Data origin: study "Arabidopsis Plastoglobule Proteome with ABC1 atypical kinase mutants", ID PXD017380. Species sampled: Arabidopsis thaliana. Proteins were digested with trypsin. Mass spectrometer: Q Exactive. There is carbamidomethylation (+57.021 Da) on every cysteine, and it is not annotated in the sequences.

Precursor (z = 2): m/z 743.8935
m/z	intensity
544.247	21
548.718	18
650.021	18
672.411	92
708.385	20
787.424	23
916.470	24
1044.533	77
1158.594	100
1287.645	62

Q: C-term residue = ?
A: Arginine, symbol R.

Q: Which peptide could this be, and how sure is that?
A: AKELEEDPISLSR (confidence 99%)

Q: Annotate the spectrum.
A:
y6 672.411
y12++ 708.385
y7 787.424
y8 916.470
y10 1158.594
y11 1287.645

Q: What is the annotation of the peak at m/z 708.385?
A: The peak at m/z 708.385 belongs to y12++, i.e. the last 12 residues (KELEEDPISLSR), charge 2+.